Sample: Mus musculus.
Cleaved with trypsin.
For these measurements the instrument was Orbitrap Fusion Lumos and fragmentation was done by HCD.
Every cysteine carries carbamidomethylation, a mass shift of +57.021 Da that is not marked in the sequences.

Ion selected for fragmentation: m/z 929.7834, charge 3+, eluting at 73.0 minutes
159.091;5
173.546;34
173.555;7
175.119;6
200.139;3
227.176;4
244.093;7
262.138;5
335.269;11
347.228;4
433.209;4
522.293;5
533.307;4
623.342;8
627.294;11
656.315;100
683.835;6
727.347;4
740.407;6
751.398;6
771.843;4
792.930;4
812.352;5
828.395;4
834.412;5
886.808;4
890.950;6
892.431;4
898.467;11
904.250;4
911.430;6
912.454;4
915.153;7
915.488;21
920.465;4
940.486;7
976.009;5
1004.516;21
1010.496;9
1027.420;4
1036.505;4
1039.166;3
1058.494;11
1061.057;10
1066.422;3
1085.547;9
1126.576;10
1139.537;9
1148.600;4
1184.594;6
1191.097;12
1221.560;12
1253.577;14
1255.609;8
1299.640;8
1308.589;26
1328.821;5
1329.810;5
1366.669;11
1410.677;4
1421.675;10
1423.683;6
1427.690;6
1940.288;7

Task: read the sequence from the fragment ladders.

Precursor record: m/z 929.7834 | charge 3+ | neutral mass 2786.328 Da.

From the C-terminus, the y series, with water plus one proton (19.018) as its origin:
y2 262.138: +243.120 = a gap, perhaps D + K, or G + W, or R + S
y4 522.293: +260.155 = a gap, perhaps F + L/I
y5 623.342: +101.049 = T
y6 751.398: +128.056 = Q
y7 898.467: +147.069 = F
y8 1058.494: +160.027 = C(+57.02)
y9 1221.560: +163.066 = Y
y10 1308.589: +87.029 = S
y11 1421.675: +113.086 = L/I
Going from the last y ion to the whole peptide (MH+): 1365.66 = residues not identified by this step

b ladder, read from the N-terminal end, beginning with a proton (1.007):
b2 227.176: +226.169 = a gap consistent with L/I + L/I
b? 812.352: +585.176 = residues not identified by this step
b? 911.430: +99.078 = V
b? 1010.496: +99.066 = V
b? 1139.537: +129.041 = E
b? 1253.577: +114.040 = N
b? 1366.669: +113.092 = L/I

Together the steps give (226.169 Da)(585.176 Da)VVENLLSYCFQT(260.155 Da)(243.120 Da), with each open stretch written as its mass. Leu and Ile weigh the same, so both are written L.

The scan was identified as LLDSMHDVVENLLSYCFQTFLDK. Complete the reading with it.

Gap 226.169 -> LL (226.168)
Gap 585.176 -> DSMHD (585.185)
Gap 260.155 -> FL (260.152)
Gap 243.120 -> DK (243.122)
Total: 2786.330 Da calculated, 2786.328 Da from the precursor.

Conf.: high, 99%
Peak assignments: y2 262.14, y4 522.29, y5 623.34, y6 751.40, y7 898.47, y8 1058.49, y9 1221.56, y10 1308.59, y11 1421.68, b2 227.18, b7 812.35, b8 911.43, b9 1010.50, b10 1139.54, b11 1253.58, b11^2+ 627.29, b12 1366.67, b12^2+ 683.84